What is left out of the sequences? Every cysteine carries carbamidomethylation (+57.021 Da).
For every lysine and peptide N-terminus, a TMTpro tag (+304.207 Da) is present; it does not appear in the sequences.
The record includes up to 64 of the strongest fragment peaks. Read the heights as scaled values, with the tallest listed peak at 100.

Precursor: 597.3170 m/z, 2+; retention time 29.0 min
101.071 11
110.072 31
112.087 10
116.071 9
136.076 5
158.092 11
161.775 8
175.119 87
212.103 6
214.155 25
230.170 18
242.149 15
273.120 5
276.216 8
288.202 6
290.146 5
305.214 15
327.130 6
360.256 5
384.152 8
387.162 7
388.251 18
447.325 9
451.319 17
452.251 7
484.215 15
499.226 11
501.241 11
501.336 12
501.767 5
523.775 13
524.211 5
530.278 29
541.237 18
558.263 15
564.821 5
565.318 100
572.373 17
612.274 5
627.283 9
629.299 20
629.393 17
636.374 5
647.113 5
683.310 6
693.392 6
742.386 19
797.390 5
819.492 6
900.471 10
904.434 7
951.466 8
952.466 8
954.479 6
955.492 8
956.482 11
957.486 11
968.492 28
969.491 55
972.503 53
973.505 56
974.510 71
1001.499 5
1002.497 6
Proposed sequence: M[Oxidation]LAGPNDR, confident, 99%
Mods: oxidation on M1
Chemical formula: C43[13C]7H85N13[15N]2O16S
Calculated mass: 1192.6195 Da
Cleavages seen: 6 of 7
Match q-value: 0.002
Protein match: Ubiquitin recognition factor in ER-associated degradation protein 1 (UFD1, Q92890)
Position in protein: 30-37
Taxon: Homo sapiens
Measured neutral mass: 1192.619 Da
Termini: one end was not made by the enzyme
Peak assignments: y1 = 175.119 | y2 = 290.146 | y4 = 501.241 | y5 = 558.263 | y6 = 629.299 | y7 = 742.386 | b1 = 452.251 | b3 = 636.374 | b4 = 693.392 | y1-NH3 = 158.092 | y2-NH3 = 273.120 | y3-NH3 = 387.162 | y4-NH3 = 484.215 | y5-NH3 = 541.237 | y6-NH3 = 612.274 | b2-CH4SO = 501.336 | b3-CH4SO = 572.373 | b4-CH4SO = 629.393 | b7-H2O = 1001.499 | b7-NH3 = 1002.497 | parent-CH4SO(2+) = 565.318 | int LAG = 242.149 | int PND = 327.130 | int GPND = 384.152 | imm R-NH3 = 112.087 | tag ion = 305.214

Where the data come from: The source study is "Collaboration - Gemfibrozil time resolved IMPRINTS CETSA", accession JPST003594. The sample derives from Homo sapiens. The protease here was trypsin. The mass spectrometer used was Q Exactive, with HCD as the fragmentation method.